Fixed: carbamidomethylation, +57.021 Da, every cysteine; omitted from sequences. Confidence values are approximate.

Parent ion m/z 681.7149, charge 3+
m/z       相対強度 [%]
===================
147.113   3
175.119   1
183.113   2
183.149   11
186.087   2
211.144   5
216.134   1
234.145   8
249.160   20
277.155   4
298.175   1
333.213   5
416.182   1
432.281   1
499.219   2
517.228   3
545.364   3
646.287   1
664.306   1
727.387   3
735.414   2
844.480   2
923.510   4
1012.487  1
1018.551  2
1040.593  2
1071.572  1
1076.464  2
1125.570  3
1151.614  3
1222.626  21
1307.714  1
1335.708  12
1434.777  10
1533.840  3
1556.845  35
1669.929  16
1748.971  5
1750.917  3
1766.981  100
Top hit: YLPLSCLRPVPSDIVVSK
Match confidence: high, 99%
Mods: only the fixed ones; Theoretical neutral mass: 2042.1234 Da; Error: -0.3 ppm; Share of listed intensity explained: 73%; Backbone bonds with an ion: 11 of 17; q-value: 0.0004; Precursor neutral mass: 2042.123 Da
Fragment matches:
- y1, 147.113
- y2, 234.145
- y3, 333.213
- y4, 432.281
- y5, 545.364
- y8, 844.480
- y10, 1040.593
- y13++, 735.414
- y14, 1556.845
- y15, 1669.929
- y16, 1766.981
- b2, 277.155
- y2-H2O, 216.134
- y16-H2O, 1748.971
- a2, 249.160
- LP-CO internal, 183.149
- LP internal, 211.144
- PLS internal, 298.175
- PLSCLR internal, 727.387

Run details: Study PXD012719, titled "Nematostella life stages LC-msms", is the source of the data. Species of origin: Nematostella vectensis. The digest was prepared with trypsin. The mass spectrometer used for acquisition was Q Exactive. Multiply charged fragments may be listed at their singly charged m/z, since the data were charge-deconvoluted.